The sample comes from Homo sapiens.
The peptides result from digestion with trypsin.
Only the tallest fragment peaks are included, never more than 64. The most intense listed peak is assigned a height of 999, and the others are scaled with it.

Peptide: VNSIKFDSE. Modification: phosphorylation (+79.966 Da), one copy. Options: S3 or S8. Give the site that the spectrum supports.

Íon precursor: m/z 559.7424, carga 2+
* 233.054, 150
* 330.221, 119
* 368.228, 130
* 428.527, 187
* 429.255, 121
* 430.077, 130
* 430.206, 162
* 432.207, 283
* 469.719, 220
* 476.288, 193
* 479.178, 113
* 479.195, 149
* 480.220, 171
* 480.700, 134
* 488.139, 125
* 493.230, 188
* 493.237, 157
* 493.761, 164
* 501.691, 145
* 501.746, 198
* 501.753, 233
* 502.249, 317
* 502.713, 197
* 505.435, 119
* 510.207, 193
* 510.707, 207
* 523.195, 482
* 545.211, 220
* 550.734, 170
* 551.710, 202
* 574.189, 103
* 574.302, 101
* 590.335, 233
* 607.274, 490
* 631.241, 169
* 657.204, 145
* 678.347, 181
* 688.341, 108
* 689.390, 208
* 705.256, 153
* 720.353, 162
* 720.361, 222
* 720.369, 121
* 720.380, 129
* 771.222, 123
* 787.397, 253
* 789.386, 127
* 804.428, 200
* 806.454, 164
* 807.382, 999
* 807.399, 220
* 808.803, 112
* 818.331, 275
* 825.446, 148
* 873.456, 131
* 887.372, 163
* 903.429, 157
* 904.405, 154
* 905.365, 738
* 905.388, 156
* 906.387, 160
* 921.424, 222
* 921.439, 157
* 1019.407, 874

S8, not S3, is consistent with b6 at 689.390, b7 at 804.428 and y6 at 818.331. The site is S8, that is, VNSIKFDS(+79.97)E.

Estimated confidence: very high
Labelled peaks:
430.077 → y3
476.288 → internal SIKF
479.178 → y4-H3PO4
501.691 → y8-NH3++
510.207 → y8++
510.707 → y8++ iso1
550.734 → p-H2O++
607.274 → y5-H3PO4
689.390 → b6
705.256 → y5
720.353 → y6-H3PO4
787.397 → b7-NH3
804.428 → b7
807.382 → y7-H3PO4
818.331 → y6
873.456 → b8-H3PO4
887.372 → y7-H2O
905.365 → y7
921.439 → y8-H3PO4
1019.407 → y8